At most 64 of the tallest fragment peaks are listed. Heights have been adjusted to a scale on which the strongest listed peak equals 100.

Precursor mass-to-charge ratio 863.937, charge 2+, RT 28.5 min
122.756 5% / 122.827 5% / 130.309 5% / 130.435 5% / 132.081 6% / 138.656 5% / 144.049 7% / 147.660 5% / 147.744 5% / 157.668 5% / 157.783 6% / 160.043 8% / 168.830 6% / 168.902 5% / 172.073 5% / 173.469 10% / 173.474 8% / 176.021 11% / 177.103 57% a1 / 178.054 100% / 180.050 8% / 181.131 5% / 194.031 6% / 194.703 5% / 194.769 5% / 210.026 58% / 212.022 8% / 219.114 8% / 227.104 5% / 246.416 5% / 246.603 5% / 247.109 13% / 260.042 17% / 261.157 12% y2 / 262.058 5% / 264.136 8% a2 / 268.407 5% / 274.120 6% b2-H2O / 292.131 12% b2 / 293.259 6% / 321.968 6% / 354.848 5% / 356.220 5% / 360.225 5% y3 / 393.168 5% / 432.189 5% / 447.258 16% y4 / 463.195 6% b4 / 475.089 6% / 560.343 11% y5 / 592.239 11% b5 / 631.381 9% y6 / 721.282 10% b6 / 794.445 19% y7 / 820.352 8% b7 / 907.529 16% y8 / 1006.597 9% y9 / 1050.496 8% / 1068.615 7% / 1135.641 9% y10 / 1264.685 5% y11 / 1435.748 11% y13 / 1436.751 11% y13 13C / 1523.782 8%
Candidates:
- [Carbamidomethyl]-FSGNEEVIYALSVNK 70%
Neutral mass: 1725.859 Da

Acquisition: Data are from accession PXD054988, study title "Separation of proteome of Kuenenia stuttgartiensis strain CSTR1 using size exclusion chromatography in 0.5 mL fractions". The sample analysed here came from Candidatus Kuenenia stuttgartensis. Sample conditions: run type: fraction series; strain: CSTR1; material: cell extract; extract: size exclusion fraction F4 (0.5 mL); fraction: F4. Proteolytic enzyme: trypsin. Mass spectrometer Orbitrap Fusion, fragmentation HCD.